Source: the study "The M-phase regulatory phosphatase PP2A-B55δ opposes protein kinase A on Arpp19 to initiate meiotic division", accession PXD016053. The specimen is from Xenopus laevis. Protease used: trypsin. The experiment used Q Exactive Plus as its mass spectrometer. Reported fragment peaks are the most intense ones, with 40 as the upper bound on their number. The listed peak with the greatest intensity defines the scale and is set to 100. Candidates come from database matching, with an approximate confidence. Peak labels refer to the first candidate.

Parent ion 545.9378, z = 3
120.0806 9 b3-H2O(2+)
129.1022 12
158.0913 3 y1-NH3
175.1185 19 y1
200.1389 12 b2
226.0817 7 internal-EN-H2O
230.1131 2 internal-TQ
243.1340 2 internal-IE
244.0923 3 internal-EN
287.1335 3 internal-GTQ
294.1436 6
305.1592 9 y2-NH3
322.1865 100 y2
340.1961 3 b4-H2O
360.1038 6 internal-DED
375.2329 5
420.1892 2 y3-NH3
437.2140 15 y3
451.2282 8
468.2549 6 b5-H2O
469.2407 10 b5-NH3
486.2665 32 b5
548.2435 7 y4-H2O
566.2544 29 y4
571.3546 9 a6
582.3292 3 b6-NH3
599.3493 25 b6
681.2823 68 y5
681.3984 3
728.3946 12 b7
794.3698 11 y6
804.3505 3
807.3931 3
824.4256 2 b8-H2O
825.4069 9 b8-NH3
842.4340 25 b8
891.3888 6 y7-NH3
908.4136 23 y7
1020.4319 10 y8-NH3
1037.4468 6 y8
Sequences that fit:
1. KAGTQIENIDEDFR, probability 99%
Modifications: none
Chemical formula: C69H110N20O26
Calculated mass: 1634.7900 Da
Mass error: +1.0 ppm
Explained intensity: 93%
Cleavages seen: 10 of 13
Measured neutral mass: 1634.792 Da
Order not shown by the fragments: K1-A2, G3-Q5